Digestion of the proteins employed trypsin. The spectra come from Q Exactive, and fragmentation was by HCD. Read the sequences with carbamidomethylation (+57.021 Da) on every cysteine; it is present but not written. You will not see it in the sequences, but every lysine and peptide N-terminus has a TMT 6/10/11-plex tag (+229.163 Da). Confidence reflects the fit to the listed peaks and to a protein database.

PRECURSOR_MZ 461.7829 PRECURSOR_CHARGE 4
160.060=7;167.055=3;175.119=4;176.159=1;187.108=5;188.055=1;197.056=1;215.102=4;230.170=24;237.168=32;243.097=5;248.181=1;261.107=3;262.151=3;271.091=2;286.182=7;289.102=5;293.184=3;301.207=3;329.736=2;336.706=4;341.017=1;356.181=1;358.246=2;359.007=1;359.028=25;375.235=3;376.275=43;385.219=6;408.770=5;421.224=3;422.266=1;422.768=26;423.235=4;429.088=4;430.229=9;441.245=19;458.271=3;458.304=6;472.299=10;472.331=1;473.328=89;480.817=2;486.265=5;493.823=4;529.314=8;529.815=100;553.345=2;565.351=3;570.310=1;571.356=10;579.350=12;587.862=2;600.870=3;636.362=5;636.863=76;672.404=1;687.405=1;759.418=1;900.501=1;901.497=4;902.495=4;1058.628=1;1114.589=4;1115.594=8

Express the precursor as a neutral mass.
Mass (neutral) 1843.102 Da, computed as (m/z − 1.00728) × 4.

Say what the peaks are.
376.275 (y1 +K), 473.328 (y2 +P), 237.168 (y2^2+), 301.207 (b1 +A), 329.736 (b2^2+ +K), 358.246 (b3^2+ +G), 422.768 (b4^2+ +E), 472.299 (b5^2+ +V), 1058.628 (b6 +D), 529.815 (b6^2+), 579.350 (b7^2+ +V), 636.863 (b8^2+ +D), 187.108 (internal-VD-CO), 215.102 (internal-VD), 230.170 (whole tag)

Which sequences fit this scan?
AKGEVDVDVPK (prob. 99%)

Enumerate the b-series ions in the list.
b1, b2, b3, b4, b5, b6, b7 and b8.

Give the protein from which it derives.
Neuroblast differentiation-associated protein AHNAK (AHNAK, Q09666), residues 2400 to 2410.

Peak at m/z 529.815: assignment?
The ion b6^2+ gives the peak at m/z 529.815; it corresponds to the first 6 residues (AKGEVD), charge 2+.

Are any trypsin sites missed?
The count is 1, after K2.